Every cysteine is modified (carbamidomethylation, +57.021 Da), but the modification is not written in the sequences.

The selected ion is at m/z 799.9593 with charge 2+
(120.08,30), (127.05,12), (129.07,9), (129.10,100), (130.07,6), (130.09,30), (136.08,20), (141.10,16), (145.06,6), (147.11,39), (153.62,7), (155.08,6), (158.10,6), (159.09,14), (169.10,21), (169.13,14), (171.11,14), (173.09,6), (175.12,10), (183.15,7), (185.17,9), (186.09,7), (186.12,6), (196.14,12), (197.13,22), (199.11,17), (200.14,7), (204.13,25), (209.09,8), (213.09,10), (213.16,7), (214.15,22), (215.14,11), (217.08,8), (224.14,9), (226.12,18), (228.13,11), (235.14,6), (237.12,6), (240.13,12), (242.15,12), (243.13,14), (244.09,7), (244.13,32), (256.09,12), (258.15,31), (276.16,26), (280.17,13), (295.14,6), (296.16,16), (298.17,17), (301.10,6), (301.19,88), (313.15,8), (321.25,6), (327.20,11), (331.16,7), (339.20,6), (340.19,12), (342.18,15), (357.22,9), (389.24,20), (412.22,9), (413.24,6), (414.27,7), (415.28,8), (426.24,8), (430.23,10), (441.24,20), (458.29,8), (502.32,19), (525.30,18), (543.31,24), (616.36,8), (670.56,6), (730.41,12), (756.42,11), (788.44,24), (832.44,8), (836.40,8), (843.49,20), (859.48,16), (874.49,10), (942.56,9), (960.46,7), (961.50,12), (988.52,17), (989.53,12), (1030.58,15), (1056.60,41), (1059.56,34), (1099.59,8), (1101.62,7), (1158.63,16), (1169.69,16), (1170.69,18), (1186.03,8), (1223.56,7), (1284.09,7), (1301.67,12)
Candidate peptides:
1) VSDKINVINNLLEK - very high
PTMs: none; Calculated monoisotopic mass: 1597.9039 Da; Order not shown by the fragments: V1-K4
Ion assignments: {"129.10": "y1-H2O+", "1056.60": "y9+", "147.11": "y1+", "258.15": "y2-H2O+", "130.09": "y1-NH3+", "276.16": "y2+", "543.31": "b5+", "169.10": "b2-H2O+", "843.49": "y7+", "389.24": "y3+", "502.32": "y4+", "1170.69": "y10+ M+1", "525.30": "b5-H2O+", "1169.69": "y10+", "342.18": "internal-INN", "730.41": "y6+", "756.42": "b7+", "327.20": "internal-INV", "430.23": "b4+", "942.56": "y8+", "357.22": "internal-DKI", "412.22": "b4-H2O+", "616.36": "y5+", "313.15": "internal-SDK-H2O", "331.16": "internal-SDK"}

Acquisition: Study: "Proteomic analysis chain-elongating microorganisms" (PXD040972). Cell pellets lysed by bead beating in TEAB/NaDOC/B-PER, TCA precipitation, reduction, alkylation, trypsin digestion, HLB SPE; nanoLC C18 (EASY-nLC 1200) with Q Exactive Plus Orbitrap, DDA top 10, label-free quantification. Conditions of this sample: organism: Clostridium kluyveri-dominated enrichment culture; material: cell pellet; medium: mineral medium. The digestion used trypsin. The method of fragmentation was HCD.